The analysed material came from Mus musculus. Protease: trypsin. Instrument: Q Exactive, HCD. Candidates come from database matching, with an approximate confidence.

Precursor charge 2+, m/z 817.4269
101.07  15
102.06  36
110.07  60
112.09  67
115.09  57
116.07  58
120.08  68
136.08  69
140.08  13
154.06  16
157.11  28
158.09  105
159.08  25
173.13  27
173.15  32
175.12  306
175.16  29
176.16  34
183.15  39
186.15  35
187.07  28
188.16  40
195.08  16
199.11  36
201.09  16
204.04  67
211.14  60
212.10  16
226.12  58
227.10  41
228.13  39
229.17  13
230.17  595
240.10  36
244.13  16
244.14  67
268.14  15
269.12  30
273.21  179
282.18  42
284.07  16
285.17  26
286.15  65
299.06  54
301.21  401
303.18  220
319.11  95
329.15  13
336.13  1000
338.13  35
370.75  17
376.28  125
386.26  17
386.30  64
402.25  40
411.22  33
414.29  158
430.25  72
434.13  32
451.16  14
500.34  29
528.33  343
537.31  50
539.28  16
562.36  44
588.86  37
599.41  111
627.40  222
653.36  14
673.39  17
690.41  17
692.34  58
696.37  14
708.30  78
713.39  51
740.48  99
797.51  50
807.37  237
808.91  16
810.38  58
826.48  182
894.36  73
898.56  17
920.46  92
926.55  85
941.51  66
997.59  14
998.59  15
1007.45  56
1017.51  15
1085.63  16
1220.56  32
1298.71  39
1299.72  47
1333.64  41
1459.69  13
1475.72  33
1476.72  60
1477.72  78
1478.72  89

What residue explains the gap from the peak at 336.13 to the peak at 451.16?
For a gap of 115.03, the match is aspartate (D), with residue mass 115.03.

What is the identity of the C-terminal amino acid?
R, arginine.

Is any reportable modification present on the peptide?
Reportable modification: yes; a TMT 6/10/11-plex tag on the N-terminus, carbamidomethylation on C12 and citrullination on R13.

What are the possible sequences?
1. (tmt)-AINVLGEASVDC(cam)R(cit) (confidence 0.85)
2. something else (confidence 0.15)

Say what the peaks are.
102.06 [immonium E], 158.09 [y1-H2O], 159.08 [y1-NH3], 187.07 [internal GE], 201.09 [internal EA], 228.13 [internal IN], 230.17 [cleaved tag], 273.21 [a1], 301.21 [b1], 319.11 [y2-NH3], 336.13 [y2], 386.30 [a2], 414.29 [b2], 434.13 [y3-NH3], 451.16 [y3], 500.34 [a3], 528.33 [b3], 599.41 [a4], 627.40 [b4], 708.30 [y6], 740.48 [b5], 797.51 [b6], 808.91 [prec-NH3++], 894.36 [y8], 898.56 [a7], 926.55 [b7], 997.59 [b8], 998.59 [b8 M+1], 1007.45 [y9], 1220.56 [y11], 1298.71 [b11], 1299.72 [b11 M+1], 1333.64 [y12]

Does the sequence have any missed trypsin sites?
The peptide contains none.